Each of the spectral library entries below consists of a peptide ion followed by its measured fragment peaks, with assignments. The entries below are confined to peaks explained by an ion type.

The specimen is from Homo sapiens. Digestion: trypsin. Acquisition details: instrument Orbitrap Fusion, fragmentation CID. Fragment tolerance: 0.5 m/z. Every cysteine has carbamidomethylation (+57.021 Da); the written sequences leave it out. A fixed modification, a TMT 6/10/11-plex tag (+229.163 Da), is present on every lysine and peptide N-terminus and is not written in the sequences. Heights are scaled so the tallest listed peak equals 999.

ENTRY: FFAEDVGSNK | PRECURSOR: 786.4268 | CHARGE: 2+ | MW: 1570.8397
m/z          Abundance    ion
349.19       56           a1
376.20       145          y1
377.20       246          b1
473.29       61           y2-NH3
490.26       58           y2
524.22       192          b2
577.33       109          y3
595.29       142          b3
634.29       337          y4
724.35       228          b4
733.43       867          y5
734.44       73           y5 13C
777.64       402          precursor-H2O^2
839.37       999          b5
840.38       101          b5 13C
848.37       258          y6
938.39       239          b6
977.38       181          y7
995.51       104          b7
1048.50      235          y8
1064.57      50           b8-H2O
1195.57      414          y9
Confidence: 99%